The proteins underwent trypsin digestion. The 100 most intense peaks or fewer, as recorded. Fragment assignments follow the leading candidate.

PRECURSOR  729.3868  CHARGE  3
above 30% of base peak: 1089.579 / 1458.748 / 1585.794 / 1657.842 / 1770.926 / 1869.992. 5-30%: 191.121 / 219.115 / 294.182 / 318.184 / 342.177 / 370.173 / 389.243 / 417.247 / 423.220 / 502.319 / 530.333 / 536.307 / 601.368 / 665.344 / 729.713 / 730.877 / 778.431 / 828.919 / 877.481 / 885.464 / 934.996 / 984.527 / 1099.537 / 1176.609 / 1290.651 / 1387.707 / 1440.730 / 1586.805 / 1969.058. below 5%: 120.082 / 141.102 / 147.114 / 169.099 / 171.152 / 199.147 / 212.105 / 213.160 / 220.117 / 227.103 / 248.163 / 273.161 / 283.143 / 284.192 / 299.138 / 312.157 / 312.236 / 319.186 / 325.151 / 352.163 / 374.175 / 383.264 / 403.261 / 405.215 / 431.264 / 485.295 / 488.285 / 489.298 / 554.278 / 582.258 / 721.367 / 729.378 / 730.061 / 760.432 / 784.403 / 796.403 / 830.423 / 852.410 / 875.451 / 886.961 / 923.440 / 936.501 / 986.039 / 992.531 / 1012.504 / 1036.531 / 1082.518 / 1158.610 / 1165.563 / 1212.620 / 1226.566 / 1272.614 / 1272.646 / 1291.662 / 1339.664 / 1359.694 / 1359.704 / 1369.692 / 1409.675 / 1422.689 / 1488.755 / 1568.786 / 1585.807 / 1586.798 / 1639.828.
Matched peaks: 147.114 is y1 +K; 248.163 is y2 +T; 489.298 is y4 +QL; 760.432 is y6 +RD; 875.451 is y7 +D; 1012.504 is y8 +H; 1099.537 is y9 +S; 1212.620 is y10 +L; 1359.704 is y11 +F; 1488.755 is y12 +E; 1585.794 is y13 +P; 828.919 is y14^2 +A; 885.464 is y15^2 +L; 934.996 is y16^2 +V; 984.527 is y17^2 +V; 219.115 is b2 +AF; 318.184 is b3 +V; 417.247 is b4 +V; 530.333 is b5 +L; 601.368 is b6 +A; 1082.518 is y9-NH3; 1568.786 is y13-NH3; 784.403 is y13-H2O^2; 1639.828 is y14-NH3; 191.121 is a2; 284.192 is int VLA; 374.175 is int PEF; 383.264 is int VVLA; 120.082 is immonium F; 220.117 is b2 isotope; 319.186 is b3 isotope; 1586.798 is y13 isotope; 1586.805 is y13 isotope
Possible sequences: {"AFVVLAPEFLSHDRDQLTK": "secure"}
Modifications: none | Chemical formula: C100H156N26O29 | Bonds covered: 15 of 18